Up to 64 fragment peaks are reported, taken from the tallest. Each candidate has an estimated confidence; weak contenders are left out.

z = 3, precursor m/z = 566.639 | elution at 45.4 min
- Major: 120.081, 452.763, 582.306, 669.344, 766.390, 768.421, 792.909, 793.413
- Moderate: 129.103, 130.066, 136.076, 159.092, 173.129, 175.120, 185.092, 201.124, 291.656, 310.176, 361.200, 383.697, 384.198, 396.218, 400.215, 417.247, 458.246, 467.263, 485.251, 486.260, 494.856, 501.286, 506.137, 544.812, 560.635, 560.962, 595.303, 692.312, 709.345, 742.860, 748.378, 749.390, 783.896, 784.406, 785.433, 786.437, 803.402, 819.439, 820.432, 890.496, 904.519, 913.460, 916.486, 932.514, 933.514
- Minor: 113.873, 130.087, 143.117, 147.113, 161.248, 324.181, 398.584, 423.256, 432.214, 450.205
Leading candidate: ISKRWNFPSPFYR
Posterior probability: 0.99
Molecular formula: C82H116N22O18
Monoisotopic mass: 1696.8838 Da
Bond coverage: 7 of 12
Taxon: Homo sapiens
Observed mass: 1696.895 Da
Annotation: y(1) = 175.120; y(3) = 485.251; y(4) = 582.306; y(4)++ = 291.656; y(6) = 766.390; y(6)++ = 383.697; y(7) = 913.460; y(11)++ = 749.390; y(12)++ = 792.909; b(2) = 201.124; b(7) = 932.514; y(6)-H2O = 748.378; b(6)-NH3 = 768.421; b(7)-NH3++ = 458.246; a(2) = 173.129; a(7) = 904.519; p-H2O+++ = 560.635; p-NH3+++ = 560.962; internal-PS = 185.092; imm F = 120.081; imm Y = 136.076; imm W = 159.092; y(12)++ M+1 = 793.413; b(7) M+1 = 933.514

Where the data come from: Sample species: Homo sapiens. The digesting enzyme was trypsin. Fragment ions were generated by HCD.